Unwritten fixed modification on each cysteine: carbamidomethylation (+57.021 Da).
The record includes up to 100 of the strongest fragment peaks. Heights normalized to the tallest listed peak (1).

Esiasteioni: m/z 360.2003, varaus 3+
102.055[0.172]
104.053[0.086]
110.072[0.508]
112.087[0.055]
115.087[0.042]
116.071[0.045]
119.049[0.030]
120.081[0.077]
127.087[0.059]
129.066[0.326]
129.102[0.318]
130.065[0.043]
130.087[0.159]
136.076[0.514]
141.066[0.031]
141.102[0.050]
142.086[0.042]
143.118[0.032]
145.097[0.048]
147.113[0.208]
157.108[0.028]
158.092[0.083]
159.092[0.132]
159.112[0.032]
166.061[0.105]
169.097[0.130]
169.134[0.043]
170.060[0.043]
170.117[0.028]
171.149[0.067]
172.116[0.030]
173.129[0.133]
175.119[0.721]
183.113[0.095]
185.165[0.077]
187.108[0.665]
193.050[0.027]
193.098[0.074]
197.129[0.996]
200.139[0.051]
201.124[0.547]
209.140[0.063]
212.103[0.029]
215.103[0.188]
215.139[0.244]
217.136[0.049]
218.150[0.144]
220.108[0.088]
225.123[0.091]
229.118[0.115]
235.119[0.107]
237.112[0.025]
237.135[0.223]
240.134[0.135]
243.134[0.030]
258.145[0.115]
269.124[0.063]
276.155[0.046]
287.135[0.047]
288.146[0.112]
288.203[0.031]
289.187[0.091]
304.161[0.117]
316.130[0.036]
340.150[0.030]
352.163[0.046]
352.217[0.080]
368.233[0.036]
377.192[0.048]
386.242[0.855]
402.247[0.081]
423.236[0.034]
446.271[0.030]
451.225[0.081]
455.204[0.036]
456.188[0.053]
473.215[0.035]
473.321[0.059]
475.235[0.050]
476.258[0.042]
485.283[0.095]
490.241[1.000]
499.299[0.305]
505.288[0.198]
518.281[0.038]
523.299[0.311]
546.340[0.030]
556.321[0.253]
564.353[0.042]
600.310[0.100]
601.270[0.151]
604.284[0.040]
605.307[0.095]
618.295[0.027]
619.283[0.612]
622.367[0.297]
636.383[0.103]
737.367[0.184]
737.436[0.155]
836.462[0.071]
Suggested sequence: EIDVVHPAAK (99%)
Monoisotopic mass: 1077.5819 Da | Explained intensity: 29% | Organism: Trypanosoma brucei | Order taken from the database: E1-I2, D3-V4
Fragment ions:
- y4, 386.242
- y2-NH3, 201.124
- immonium H, 110.072
- y1-H2O, 129.102
- y5, 523.299
- y6, 622.367
- a2, 215.139
- y1, 147.113
- a1, 102.055
- y1-NH3, 130.087
- y2, 218.150
- int. PAA, 240.134
- y3, 289.187
- b2-H2O, 225.123
- y8, 836.462
- y2-H2O, 200.139
- int. HPAA, 377.192
- y3^2, 145.097
- b3-H2O, 340.150
- b2, 243.134

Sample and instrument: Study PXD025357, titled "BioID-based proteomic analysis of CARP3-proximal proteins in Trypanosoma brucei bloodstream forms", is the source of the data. The sample derives from Trypanosoma brucei. Sample details: material: cells; time: bloodstream form. The enzyme used for digestion was trypsin. Instrument | Q Exactive. Fragment peaks have been charge-reduced to 1+ wherever their charge could be determined.